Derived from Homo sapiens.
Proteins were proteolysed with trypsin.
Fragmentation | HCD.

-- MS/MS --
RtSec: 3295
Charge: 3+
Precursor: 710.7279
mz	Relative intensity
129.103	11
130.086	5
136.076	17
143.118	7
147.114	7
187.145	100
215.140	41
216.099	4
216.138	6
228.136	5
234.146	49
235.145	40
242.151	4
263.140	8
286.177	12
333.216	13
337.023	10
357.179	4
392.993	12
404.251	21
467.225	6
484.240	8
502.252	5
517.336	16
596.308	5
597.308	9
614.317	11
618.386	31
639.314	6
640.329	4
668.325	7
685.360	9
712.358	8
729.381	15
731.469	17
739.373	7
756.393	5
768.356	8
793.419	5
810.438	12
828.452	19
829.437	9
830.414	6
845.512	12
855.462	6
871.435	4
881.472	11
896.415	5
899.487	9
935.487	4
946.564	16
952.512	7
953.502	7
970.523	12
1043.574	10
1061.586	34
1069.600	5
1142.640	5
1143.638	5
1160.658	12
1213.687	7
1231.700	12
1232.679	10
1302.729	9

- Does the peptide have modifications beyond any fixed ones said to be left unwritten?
  No, nothing to report.

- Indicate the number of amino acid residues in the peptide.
  Length: 21 residues.

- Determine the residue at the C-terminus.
  That is lysine (K).

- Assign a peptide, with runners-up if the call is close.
  TIASELNVAAVDTNLTLAVSK [0.99]

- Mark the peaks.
  147.114 → y1
234.146 → y2
333.216 → y3
404.251 → y4
517.336 → y5
618.386 → y6
731.469 → y7
845.512 → y8
946.564 → y9
1061.586 → y10
1160.658 → y11
1231.700 → y12
1302.729 → y13
215.140 → b2
286.177 → b3
502.252 → b5
729.381 → b7
828.452 → b8
899.487 → b9
970.523 → b10
1069.600 → b11
129.103 → y1-H2O
130.086 → y1-NH3
216.138 → y2-H2O
1043.574 → y10-H2O
1142.640 → y11-H2O
1143.638 → y11-NH3
1213.687 → y12-H2O
484.240 → b5-H2O
712.358 → b7-NH3
810.438 → b8-H2O
881.472 → b9-H2O
952.512 → b10-H2O
953.502 → b10-NH3
187.145 → a2
216.099 → internal-TN
228.136 → internal-LN
242.151 → internal-VAA
357.179 → internal-ELN

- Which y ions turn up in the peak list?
  y1, y2, y3, y4, y5, y6, y7, y8, y9, y10, y11, y12 and y13.

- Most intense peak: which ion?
  The annotation at m/z 187.145 is a2, which stands for the first 2 residues (TI), charge 1+, minus CO.

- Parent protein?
  Conserved oligomeric Golgi complex subunit 5 (COG5, Q9UP83), residues 520 to 540.

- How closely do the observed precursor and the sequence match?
  Compared with the calculated m/z (710.7266), the error amounts to +1.8 ppm.